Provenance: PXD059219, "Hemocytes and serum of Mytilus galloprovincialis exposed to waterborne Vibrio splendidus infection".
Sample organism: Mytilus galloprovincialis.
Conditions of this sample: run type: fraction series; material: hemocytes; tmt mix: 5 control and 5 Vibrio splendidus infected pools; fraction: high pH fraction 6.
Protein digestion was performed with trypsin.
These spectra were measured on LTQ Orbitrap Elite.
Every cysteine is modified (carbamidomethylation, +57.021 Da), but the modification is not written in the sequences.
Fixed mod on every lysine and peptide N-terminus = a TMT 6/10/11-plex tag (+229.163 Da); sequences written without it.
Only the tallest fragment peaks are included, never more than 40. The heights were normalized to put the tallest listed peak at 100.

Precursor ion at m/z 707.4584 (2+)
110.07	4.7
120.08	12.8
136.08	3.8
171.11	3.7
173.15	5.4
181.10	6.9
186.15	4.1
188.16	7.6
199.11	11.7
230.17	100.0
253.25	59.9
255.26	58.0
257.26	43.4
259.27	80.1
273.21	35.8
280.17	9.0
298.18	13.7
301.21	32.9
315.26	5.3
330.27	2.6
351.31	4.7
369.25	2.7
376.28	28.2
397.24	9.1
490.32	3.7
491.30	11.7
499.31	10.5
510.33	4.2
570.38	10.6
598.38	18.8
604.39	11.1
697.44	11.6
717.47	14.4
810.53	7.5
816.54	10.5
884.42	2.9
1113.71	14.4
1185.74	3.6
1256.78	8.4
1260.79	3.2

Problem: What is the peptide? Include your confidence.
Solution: APTVVLLDK 0.99

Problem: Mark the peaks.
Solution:
* 230.17 = tag ion
* 273.21 = a1+
* 280.17 = internal PTV-H2O
* 298.18 = internal PTV
* 301.21 = b1+
* 376.28 = y1+
* 397.24 = internal PTVV
* 491.30 = y2+
* 499.31 = b3+
* 510.33 = internal PTVVL
* 570.38 = a4+
* 598.38 = b4+
* 604.39 = y3+
* 697.44 = b5+
* 717.47 = y4+
* 810.53 = b6+
* 816.54 = y5+
* 1113.71 = y8+

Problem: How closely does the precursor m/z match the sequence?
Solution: The m/z should be 707.4577 in theory, so the error is +1.0 ppm.